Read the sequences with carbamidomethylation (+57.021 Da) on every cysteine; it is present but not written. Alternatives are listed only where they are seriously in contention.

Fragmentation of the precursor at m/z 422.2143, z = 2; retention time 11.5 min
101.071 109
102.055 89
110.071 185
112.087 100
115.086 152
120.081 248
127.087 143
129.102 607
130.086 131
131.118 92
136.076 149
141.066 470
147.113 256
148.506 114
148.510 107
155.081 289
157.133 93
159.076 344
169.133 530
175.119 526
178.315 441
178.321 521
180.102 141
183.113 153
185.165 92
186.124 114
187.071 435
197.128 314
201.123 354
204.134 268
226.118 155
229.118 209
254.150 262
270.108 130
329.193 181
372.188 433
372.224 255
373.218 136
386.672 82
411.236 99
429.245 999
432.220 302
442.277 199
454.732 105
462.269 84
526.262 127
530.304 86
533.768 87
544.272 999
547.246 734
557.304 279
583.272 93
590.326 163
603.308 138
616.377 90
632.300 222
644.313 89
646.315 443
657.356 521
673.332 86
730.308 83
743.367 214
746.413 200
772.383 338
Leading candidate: ADLDGPAGK, 99%
Formula: C35H58N10O14 | Precursor mass error: +0.8 ppm | Matched intensity: 35% | Backbone bonds with an ion: 7 of 8 | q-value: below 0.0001 | Measured neutral mass: 842.414 Da
Fragment annotation:
y1-H2O	129.102
y1-NH3	130.086
y1	147.113
a2	159.076
y2-H2O	186.124
b2	187.071
y2	204.134
int GPA	226.118
int DGP	270.108
y4	372.224
y5	429.245
y6-H2O	526.262
y6	544.272
y7	657.356
y8	772.383

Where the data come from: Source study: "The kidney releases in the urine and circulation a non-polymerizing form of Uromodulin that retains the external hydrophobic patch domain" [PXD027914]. Experimental condition: organism: Homo sapiens; method: Orbitrap Fusion Lumos, trypsin digest, EThcD. Digest: trypsin. Fragmentation = HCD.